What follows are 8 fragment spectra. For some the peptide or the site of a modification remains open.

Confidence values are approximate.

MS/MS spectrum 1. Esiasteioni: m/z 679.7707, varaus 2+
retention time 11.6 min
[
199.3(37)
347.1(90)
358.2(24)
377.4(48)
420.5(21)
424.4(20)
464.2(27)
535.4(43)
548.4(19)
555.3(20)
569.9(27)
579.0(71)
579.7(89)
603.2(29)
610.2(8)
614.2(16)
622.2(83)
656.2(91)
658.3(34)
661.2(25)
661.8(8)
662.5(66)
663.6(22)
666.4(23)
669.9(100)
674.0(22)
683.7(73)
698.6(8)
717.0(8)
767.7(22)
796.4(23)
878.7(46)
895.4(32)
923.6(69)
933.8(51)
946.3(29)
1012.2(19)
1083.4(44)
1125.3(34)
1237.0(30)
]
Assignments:
  377.4 y3
  666.4 y6
  767.7 y7
  895.4 y8
  535.4 y9 2+
  622.2 y11 2+
  1083.4 b10
  569.9 y10-H2O 2+
  464.2 b4 or y4
  579.0 y10 2+ or y5
Best hit: DSSC[+71.0371]QTSDSTEK
ID confidence: fairly high, 90%

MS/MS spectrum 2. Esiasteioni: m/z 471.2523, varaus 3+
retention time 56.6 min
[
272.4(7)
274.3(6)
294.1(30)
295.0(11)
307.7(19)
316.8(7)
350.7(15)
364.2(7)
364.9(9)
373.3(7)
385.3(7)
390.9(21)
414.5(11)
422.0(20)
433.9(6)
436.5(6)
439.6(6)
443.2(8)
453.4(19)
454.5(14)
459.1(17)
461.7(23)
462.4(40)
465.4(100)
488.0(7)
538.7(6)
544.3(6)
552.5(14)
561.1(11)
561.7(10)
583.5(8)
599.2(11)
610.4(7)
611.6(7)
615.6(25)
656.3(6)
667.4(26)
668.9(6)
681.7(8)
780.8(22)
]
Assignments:
  390.9 y8 2+
  316.8 b7 2+
  385.3 y4-NH3
  373.3 b4-H2O
  307.7 b7-H2O 2+
  610.4 b14-H2O 2+
  465.4 p-H2O 3+
Best hit: EFGGIGAPPSPGVAR
ID confidence: medium, 75%

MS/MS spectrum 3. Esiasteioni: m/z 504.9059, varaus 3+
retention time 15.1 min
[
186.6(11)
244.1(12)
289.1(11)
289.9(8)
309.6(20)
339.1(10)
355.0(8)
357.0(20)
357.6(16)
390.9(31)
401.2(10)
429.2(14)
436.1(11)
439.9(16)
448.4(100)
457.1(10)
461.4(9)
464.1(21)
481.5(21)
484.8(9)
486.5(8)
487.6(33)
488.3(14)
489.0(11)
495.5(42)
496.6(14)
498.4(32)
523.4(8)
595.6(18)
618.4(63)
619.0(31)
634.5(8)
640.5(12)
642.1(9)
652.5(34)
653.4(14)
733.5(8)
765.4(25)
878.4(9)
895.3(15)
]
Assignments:
  618.4 y6
  733.5 y7
  498.4 b4
  390.9 b7 2+
  895.3 b8
  448.4 b8 2+
Best hit: RPEDPNADPSSEAK
ID confidence: fairly high, 90%

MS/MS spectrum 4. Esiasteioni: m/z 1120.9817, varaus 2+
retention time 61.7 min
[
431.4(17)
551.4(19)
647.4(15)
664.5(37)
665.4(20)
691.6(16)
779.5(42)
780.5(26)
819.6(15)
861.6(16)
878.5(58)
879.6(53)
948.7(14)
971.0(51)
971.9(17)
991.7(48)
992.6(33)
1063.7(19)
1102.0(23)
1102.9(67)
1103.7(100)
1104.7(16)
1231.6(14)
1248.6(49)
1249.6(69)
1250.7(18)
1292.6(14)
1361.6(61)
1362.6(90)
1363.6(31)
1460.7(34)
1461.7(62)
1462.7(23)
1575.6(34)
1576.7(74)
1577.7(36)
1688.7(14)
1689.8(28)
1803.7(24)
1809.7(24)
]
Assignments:
  664.5 y6
  779.5 y7
  1461.7 y13
  1576.7 y14
  1689.8 y15
  647.4 b5-H2O
  780.5 y7 M+1
Best hit: ETFC[+71.0371]IDDLPDLEDDDETGK
ID confidence: fairly high, 90%

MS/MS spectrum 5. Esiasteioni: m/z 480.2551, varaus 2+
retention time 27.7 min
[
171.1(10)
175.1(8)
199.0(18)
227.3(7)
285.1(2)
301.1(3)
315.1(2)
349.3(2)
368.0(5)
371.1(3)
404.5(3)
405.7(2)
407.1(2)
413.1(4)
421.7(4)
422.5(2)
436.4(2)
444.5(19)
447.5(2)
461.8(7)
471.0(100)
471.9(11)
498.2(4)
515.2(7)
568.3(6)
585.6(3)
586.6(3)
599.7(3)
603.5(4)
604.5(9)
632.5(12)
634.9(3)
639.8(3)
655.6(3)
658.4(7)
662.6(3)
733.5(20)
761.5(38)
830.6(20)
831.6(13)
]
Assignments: no ion series assigned
Best hit: unidentified

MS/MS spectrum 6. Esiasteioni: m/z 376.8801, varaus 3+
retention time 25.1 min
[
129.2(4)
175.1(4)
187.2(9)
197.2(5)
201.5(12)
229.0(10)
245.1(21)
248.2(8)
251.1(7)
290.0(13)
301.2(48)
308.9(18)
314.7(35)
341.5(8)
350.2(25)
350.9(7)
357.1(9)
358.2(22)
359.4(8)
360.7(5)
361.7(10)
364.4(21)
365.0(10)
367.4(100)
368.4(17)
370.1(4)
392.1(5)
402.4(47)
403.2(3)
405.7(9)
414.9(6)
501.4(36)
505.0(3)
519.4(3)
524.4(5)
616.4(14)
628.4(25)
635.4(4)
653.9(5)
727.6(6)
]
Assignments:
  301.2 y3
  402.4 y4
  501.4 y5
  616.4 y6
  308.9 y6 2+
  358.2 y7 2+
  628.4 b6
  314.7 b6 2+
  364.4 b7 2+
  414.9 b8 2+
  129.2 y1-H2O
  248.2 b5-H2O 2+
  405.7 b8-H2O 2+
Best hit: IKGDVDVTGPK
ID confidence: fairly high, 85%

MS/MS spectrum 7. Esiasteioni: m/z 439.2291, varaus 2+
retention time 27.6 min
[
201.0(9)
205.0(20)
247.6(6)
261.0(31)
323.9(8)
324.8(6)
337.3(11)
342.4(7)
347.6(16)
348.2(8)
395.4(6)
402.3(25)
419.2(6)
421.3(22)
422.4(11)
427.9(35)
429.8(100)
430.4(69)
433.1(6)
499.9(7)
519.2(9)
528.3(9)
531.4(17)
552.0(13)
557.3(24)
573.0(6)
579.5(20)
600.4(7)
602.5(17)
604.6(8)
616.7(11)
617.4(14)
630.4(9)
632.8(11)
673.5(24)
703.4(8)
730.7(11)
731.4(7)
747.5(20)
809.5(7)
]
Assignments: no ion series assigned
Best hit: unknown

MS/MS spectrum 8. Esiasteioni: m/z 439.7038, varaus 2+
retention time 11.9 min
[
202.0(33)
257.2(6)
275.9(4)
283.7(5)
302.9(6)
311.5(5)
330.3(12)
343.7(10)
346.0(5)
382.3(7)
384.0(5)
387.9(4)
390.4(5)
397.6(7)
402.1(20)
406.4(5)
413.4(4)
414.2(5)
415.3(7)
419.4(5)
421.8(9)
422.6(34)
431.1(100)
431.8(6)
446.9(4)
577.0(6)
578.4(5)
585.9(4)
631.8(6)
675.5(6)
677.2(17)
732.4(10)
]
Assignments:
  677.2 y5
  202.0 b2
  302.9 b3
  732.4 b6
  330.3 y5-H2O 2+
  577.0 b5-H2O
Best hit: SNTEYHK
ID confidence: low, 55%

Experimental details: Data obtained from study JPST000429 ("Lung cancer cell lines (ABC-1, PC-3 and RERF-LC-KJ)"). Taxon: Homo sapiens. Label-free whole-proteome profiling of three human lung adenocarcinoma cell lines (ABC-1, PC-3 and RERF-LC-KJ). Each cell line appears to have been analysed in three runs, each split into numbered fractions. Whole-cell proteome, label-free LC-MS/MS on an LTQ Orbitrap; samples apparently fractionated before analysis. Protein cleavage by trypsin. The peptide ions were fragmented by CID; the mass spectrometer was LTQ Orbitrap. MS2 resolution: low (0.5 m/z tolerance).